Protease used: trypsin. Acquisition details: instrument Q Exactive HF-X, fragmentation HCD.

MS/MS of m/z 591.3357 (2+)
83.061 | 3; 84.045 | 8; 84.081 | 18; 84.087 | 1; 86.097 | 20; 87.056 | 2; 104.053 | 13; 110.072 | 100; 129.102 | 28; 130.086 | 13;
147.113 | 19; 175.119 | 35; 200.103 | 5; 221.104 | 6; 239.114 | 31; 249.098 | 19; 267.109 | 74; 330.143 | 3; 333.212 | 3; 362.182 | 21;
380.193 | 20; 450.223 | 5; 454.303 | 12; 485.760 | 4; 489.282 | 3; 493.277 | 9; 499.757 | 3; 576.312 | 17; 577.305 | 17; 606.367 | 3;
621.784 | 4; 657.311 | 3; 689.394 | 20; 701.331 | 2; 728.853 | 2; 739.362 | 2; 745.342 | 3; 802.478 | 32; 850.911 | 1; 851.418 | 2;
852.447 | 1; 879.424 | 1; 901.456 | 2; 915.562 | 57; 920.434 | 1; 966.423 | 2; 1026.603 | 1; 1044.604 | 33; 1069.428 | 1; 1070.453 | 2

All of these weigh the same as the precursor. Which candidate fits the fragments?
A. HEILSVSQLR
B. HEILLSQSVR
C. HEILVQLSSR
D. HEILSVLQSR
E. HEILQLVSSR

Answer: B
b and y ions that find a matching peak: 8 for A, 11 for B, 8 for C, 8 for D and 8 for E.

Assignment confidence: 99%
Interpreted peaks: 84.045 is imm E-H2O, 86.097 is imm L/I, 110.072 is imm H, 175.119 is y1, 239.114 is a2, 249.098 is b2-H2O, 267.109 is b2, 362.182 is b3-H2O, 380.193 is b3, 489.282 is y4, 493.277 is b4, 576.312 is y5, 606.367 is b5, 689.394 is y6, 802.478 is y7, 915.562 is y8, 1026.603 is y9-H2O, 1044.604 is y9